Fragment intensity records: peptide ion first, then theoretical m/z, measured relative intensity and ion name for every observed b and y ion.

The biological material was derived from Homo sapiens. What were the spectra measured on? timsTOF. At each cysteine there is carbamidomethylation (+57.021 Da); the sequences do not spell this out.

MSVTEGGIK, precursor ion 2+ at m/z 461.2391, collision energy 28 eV
> peak 317.218 / 690 (y3)
> peak 374.240 / 441 (y4)
> peak 503.282 / 430 (y5)
> peak 604.330 / 999 (y6)
> peak 703.398 / 546 (y7)
> peak 790.430 / 315 (y8)

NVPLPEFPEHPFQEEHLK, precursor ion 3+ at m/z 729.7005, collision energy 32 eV
> peak 214.119 / 804 (b2)
> peak 582.793 / 601 (y9^2)
> peak 769.375 / 706 (y12^2)
> peak 783.400 / 586 (y6)
> peak 797.419 / 533 (b7)
> peak 833.897 / 451 (y13^2)
> peak 882.423 / 526 (y14^2)
> peak 938.965 / 999 (y15^2)
> peak 987.491 / 608 (y16^2)
> peak 1027.521 / 421 (y8)
> peak 1164.580 / 488 (y9)
> peak 1390.675 / 68 (y11)

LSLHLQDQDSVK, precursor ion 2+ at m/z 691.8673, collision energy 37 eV
> peak 201.123 / 277 (b2)
> peak 448.240 / 999 (y4)
> peak 451.266 / 503 (b4)
> peak 564.350 / 284 (b5)
> peak 576.299 / 598 (y5)
> peak 691.326 / 277 (y6)
> peak 692.409 / 489 (b6)
> peak 807.436 / 685 (b7)
> peak 819.384 / 219 (y7)
> peak 932.468 / 627 (y8)
> peak 1069.527 / 241 (y9)
> peak 1137.553 / 503 (b10)

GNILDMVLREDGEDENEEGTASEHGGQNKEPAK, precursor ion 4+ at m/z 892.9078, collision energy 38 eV
> peak 285.156 / 142 (b3)
> peak 398.240 / 559 (b4)
> peak 444.245 / 439 (y4)
> peak 513.267 / 425 (b5)
> peak 644.307 / 978 (b6)
> peak 676.831 / 156 (y13^2)
> peak 721.851 / 708 (b13^2)
> peak 727.355 / 999 (y14^2)
> peak 743.376 / 64 (b7)
> peak 755.866 / 78 (y15^2)
> peak 779.364 / 517 (b14^2)
> peak 820.387 / 708 (y16^2)
> peak 884.908 / 666 (y17^2)
> peak 941.930 / 503 (y18^2)
> peak 1006.451 / 638 (y19^2)
> peak 1058.460 / 404 (b19^2)
> peak 1063.965 / 496 (y20^2)
> peak 1141.603 / 383 (b10)
> peak 1156.997 / 234 (y22^2)